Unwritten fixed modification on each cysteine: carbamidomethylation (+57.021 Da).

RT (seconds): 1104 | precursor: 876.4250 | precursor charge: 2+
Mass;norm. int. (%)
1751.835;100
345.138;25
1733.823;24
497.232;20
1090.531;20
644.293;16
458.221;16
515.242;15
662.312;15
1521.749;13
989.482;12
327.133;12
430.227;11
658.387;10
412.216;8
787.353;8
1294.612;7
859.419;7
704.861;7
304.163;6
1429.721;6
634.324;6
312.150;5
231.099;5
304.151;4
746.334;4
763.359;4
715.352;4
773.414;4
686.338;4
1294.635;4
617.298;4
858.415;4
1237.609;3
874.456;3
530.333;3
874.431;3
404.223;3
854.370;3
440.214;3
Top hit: ETNLGFTDTDQLIER [confident]
Mods: none
Chemical formula: C74H118N20O29
Mass error: -1.1 ppm
Bond coverage: 11 of 14
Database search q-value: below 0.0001
From protein: Shikimate kinase (aroK, B2UMG4)
Residues: 32-46
Taxon: Akkermansia muciniphila
Neutral mass: 1750.835 Da
Residues whose order the peaks leave open: E1-T2, E14-R15
Peak assignments: b2 at 231.099; y2 at 304.163; b3-H2O at 327.133; b3 at 345.138; a4 at 430.227; b4-H2O at 440.214; b4 at 458.221; b5-H2O at 497.232; b5 at 515.242; y4 at 530.333; b6-H2O at 644.293; y5 at 658.387; b6 at 662.312; b7-NH3 at 746.334; b7 at 763.359; y6 at 773.414; y7 at 874.456; y8 at 989.482; y9 at 1090.531; y10 at 1237.609; y11 at 1294.635; y13 at 1521.749; p at 1751.835

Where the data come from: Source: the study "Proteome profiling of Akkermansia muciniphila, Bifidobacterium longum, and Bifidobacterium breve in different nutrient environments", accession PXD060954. Source organism: Akkermansia muciniphila ATCC BAA-835. The sample: strain: ATCC BAA-835; treatment: monoculture; medium: BHI base medium; material: cell pellet; time: 24 h. Protease: trypsin. Instrument used: timsTOF Pro.